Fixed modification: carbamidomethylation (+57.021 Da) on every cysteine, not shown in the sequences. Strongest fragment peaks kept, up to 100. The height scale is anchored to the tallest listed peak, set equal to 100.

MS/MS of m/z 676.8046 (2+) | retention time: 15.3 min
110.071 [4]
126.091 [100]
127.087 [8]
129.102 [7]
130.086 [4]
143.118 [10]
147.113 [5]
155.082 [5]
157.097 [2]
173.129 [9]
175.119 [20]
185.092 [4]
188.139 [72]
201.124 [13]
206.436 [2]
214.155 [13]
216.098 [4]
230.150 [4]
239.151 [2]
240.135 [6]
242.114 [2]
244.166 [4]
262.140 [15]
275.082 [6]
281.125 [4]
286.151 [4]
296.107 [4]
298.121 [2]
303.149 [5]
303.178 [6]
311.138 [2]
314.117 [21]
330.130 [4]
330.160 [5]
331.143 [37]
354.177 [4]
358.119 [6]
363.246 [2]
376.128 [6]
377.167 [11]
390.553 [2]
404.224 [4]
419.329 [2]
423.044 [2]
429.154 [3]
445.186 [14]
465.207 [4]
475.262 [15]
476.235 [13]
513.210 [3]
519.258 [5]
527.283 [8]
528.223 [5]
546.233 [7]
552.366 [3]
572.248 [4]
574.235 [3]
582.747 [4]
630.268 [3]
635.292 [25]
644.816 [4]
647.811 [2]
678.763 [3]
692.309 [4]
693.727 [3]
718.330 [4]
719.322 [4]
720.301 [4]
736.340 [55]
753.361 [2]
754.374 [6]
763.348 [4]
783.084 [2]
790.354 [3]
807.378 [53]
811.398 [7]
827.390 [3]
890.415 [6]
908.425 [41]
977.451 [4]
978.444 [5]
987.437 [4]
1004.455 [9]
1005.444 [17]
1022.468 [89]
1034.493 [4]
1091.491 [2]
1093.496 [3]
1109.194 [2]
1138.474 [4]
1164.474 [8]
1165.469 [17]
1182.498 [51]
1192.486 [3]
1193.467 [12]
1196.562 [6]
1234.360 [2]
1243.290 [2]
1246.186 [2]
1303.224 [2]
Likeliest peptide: K[Acetyl]CNTATCATQR (confidence 0.60); else [Acetyl]-KCNTATCATQR (confidence 0.35)
Protein match: Islet amyloid polypeptide (IAPP, P10997)
Residues: 34-44
Protein's organism: Homo sapiens
Precursor neutral mass: 1351.595 Da
Assigned peaks, taking the likeliest candidate:
K(ac)-NH3 immonium	126.091
a1	143.118
y1	175.119
NT internal	216.098
CN internal	275.082
y2-NH3	286.151
a2	303.149
y2	303.178
b2-NH3	314.117
b2	331.143
CNT-H2O internal	358.119
CNT internal	376.128
y3	404.224
b3	445.186
y4	475.262
b4-H2O	528.223
b4	546.233
y10-H2O^2+	582.747
y5	635.292
y6	736.340
y7-NH3	790.354
y7	807.378
y8-H2O	890.415
y8	908.425
y9-H2O	1004.455
y9-NH3	1005.444
y9	1022.468
y10-NH3	1165.469
y10	1182.498

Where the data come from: Sampled organism(s): Homo sapiens. Recorded for this sample: clinical group: histologically normal; time: adult; material: pancreas; extract: basic reversed-phase peptide fractionation; method: basic reversed-phase fractionation, LTQ Orbitrap Elite; fraction: 11. Digest: trypsin. Fragmentation technique: HCD.